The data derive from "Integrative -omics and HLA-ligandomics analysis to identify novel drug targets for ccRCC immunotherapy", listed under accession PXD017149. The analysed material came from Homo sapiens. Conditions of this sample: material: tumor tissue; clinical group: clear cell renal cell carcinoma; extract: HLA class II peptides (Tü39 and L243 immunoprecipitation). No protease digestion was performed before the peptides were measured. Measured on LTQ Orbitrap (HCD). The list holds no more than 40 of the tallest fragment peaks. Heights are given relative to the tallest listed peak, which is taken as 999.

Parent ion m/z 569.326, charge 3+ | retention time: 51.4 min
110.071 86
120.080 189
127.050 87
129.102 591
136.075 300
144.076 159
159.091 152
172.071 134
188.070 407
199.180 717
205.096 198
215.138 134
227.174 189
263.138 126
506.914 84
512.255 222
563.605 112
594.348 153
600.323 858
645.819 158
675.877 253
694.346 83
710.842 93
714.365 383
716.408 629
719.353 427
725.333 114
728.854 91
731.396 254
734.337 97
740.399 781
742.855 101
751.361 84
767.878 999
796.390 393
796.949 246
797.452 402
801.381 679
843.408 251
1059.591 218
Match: IIEYKTNKPSRLPF
Match confidence: confident, 99%
Also possible: n/a
PTMs: none; Formula: C80H128N20O21; Calculated mass: 1704.9563 Da; Bonds covered: 6 of 13; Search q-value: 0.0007; Protein match: Collagen alpha-2(I) chain (COL1A2, P08123); Protein's organism: Homo sapiens; Observed mass: 1704.956 Da; Order not shown by the fragments: T6-K8, P9-L12, P13-F14
Annotated peaks: y_2 (263.14); y_6 (716.41); y_9 (1059.59); y_10++ (594.35); y_11++ (675.88); y_12++ (740.40); b_2 (227.17); b_6-NH3 (731.40); a_2 (199.18); imm. F (120.08); imm. Y (136.08)